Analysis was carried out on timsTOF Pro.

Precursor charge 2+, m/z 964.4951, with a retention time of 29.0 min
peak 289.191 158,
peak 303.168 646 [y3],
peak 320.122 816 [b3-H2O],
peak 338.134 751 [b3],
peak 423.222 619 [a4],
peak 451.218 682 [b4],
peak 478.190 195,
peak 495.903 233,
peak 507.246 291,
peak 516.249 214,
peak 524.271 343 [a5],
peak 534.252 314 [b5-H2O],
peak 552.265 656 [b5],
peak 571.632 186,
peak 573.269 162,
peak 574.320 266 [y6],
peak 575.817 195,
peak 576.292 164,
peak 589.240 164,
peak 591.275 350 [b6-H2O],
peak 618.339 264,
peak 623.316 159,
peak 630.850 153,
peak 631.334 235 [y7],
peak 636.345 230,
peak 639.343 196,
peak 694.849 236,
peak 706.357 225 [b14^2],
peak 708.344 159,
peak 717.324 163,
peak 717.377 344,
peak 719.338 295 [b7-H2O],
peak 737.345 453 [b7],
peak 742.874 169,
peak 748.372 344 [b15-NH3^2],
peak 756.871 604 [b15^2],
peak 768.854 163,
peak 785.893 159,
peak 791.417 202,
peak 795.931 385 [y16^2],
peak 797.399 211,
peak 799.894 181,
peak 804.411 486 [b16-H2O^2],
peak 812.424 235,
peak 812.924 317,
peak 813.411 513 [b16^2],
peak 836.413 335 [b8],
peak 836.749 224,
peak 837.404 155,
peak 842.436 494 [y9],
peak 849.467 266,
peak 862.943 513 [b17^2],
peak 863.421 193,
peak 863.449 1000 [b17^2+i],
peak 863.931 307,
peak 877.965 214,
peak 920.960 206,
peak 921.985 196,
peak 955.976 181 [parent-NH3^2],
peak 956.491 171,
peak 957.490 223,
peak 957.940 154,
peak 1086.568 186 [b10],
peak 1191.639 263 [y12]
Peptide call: SSYITGQVLHPNGGTIVNA (confidence 0.99)
Chemical formula: C84H134N24O28; Calculated monoisotopic mass: 1926.9799 Da; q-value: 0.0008; Precursor neutral mass: 1926.976 Da